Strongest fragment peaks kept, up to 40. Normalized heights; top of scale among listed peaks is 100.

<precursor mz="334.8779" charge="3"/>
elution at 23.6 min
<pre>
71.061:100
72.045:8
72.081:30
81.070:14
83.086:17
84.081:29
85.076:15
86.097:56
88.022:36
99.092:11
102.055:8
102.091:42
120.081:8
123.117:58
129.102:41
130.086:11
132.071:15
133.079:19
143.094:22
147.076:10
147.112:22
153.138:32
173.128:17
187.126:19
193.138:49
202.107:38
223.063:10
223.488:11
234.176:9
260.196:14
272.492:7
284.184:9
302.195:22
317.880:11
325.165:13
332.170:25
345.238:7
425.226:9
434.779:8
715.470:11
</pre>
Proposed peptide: SSIKDLVLK, good
Mods: none | Theoretical neutral mass: 1001.6121 Da | Intensity explained: 25% | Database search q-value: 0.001 | Species: Homo sapiens | Measured neutral mass: 1001.612 Da | Residues whose order the peaks leave open: S1-I3, K4-V7
Peak assignments: immonium V 72.08, immonium K-NH3 84.08, immonium L/I 86.10, y(1)-H2O 129.10, y(1)-NH3 130.09, a(2) 147.08, y(1) 147.11, y(2) 260.20, y(6) 715.47

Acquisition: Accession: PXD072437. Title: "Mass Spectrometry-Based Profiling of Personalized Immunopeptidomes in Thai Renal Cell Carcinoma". Derived from Homo sapiens. Conditions of this sample: material: kidney tumour tissue; clinical group: renal cell carcinoma; extract: HLA class I immunopeptides (W6/32 immunoprecipitation); fraction: 3. The peptides went into the measurement without being digested by a protease. MS instrument: Q Exactive HF.